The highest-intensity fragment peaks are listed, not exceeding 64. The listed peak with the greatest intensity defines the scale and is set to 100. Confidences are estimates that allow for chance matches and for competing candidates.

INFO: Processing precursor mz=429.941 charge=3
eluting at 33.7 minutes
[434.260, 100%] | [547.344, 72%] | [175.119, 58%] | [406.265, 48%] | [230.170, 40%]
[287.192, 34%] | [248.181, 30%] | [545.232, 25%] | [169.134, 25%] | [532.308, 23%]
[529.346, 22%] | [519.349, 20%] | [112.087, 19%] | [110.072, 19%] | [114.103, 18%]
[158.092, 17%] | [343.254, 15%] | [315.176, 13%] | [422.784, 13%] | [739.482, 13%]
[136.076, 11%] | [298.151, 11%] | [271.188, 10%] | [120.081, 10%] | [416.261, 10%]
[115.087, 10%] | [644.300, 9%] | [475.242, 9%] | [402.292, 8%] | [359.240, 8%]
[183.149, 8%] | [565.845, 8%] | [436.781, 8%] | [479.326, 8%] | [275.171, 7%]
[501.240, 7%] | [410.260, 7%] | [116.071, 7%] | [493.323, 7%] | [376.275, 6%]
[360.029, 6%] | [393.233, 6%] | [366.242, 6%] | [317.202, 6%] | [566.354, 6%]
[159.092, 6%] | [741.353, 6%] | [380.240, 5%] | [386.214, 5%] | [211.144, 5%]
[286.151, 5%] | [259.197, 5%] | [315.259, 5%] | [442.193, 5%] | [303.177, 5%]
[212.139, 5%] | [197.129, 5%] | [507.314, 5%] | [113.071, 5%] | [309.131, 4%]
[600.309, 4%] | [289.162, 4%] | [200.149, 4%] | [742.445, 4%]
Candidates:
- (tmt)-YRPILLQR, very strong, 99%
Formula: C57[13C]4H103N16[15N]O13
Calculated monoisotopic mass: 1286.8026 Da
Intensity explained: 29%
Backbone bonds with an ion: 6 of 7
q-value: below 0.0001
Residues the ladder does not order: P3-I4
Peak identities: y(1) = 175.119, tag ion = 230.170, b(2)-NH3 = 532.308, y(4) = 529.346, immonium R-NH3 = 112.087, y(1)-NH3 = 158.092, y(6) = 739.482, immonium Y = 136.076, y(3) = 416.261, b(5)^2 = 436.781, b(2)^2 = 275.171, b(6)^2 = 493.323, b(1) = 393.233, b(4)^2 = 380.240, y(2)-NH3 = 286.151, y(2) = 303.177, b(4)-NH3 = 742.445

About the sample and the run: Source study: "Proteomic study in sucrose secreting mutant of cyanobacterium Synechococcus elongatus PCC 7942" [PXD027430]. Species of origin: Synechococcus elongatus PCC 7942 = FACHB-805. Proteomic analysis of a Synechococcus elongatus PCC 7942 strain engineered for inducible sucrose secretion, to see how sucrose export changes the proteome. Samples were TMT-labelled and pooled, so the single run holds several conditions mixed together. Sample details: strain: PCC 7942. Proteins were digested with trypsin. The experiment used Q Exactive HF as its mass spectrometer.